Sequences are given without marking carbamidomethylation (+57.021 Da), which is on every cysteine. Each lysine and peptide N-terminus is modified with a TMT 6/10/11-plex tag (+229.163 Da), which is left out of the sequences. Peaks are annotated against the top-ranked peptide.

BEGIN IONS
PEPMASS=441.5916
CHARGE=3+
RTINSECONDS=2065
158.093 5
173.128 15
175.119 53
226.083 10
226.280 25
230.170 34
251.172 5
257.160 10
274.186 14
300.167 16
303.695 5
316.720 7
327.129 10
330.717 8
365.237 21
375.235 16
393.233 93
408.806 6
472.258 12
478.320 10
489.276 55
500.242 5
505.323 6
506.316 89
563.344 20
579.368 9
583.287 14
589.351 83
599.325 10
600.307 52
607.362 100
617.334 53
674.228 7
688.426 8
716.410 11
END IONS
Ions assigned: 175.119 -> y1 +R, 274.186 -> y2 +V, 375.235 -> y3 +T, 489.276 -> y4 +N, 617.334 -> y5 +Q, 716.410 -> y6 +V, 393.233 -> b1 +Y, 506.316 -> b2 +L, 607.362 -> b3 +T, 158.093 -> y1-NH3, 257.160 -> y2-NH3, 599.325 -> y5-H2O, 600.307 -> y5-NH3, 300.167 -> y5-H2O 2+, 589.351 -> b3-H2O, 688.426 -> b4-H2O, 365.237 -> a1, 478.320 -> a2, 579.368 -> a3, 230.170 -> whole tag
ID: YLTVQNTVR (prob. 0.99)
PTMs: only the fixed ones
Chemical formula: C56[13C]4H100N15[15N]O17
Theoretical neutral mass: 1321.7557 Da
Share of listed intensity explained: 83%
Bond coverage: 8 of 8
Source protein: Acyl-coenzyme A thioesterase 9, mitochondrial (ACOT9, Q9Y305)
Residues: 104-112
Organism: Homo sapiens
Neutral mass: 1321.753 Da
Order not shown by the fragments: none

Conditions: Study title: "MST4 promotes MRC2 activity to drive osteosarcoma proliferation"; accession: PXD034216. Sample species: Homo sapiens. Sample details: strain: SaOS-2; material: osteosarcoma cells; tmt mix: MST4 overexpression and empty vector control, three replicates each. The digesting enzyme was trypsin. How were the spectra acquired? On Orbitrap Fusion, using HCD.